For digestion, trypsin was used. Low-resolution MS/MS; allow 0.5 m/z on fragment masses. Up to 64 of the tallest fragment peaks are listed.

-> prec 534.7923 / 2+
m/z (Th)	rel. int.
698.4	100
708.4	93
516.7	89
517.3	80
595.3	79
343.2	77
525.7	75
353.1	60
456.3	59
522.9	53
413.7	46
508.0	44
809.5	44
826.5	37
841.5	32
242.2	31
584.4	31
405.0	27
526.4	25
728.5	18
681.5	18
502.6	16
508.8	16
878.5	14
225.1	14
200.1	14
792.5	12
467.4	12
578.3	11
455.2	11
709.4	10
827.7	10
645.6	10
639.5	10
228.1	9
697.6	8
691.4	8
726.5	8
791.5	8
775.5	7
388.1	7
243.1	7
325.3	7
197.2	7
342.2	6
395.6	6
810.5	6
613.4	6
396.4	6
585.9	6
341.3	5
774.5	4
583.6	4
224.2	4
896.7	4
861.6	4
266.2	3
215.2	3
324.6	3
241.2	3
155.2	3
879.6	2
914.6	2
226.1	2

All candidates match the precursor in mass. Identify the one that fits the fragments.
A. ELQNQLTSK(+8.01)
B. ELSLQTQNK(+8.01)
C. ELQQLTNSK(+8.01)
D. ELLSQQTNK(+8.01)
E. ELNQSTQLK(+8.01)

Option A, ELQNQLTSK(+8.01). Matched ions (b and y): 12 for A, 5 for B, 8 for C, 5 for D and 7 for E.

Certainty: almost certain, 99%
Fragment ions: 698.4 -> y6, 708.4 -> b6-H2O, 595.3 -> b5-H2O, 343.2 -> y3 or a3, 525.7 -> precursor-H2O(2+), 353.1 -> b3-H2O, 456.3 -> y4, 413.7 -> y7(2+), 809.5 -> b7-H2O or y7-NH3, 826.5 -> y7, 242.2 -> y2, 584.4 -> y5, 225.1 -> b2-H2O or y2-NH3, 827.7 -> y7 M+1, 726.5 -> b6, 325.3 -> y3-H2O, 613.4 -> b5, 224.2 -> y2-H2O, 215.2 -> a2, 155.2 -> y1, 914.6 -> b8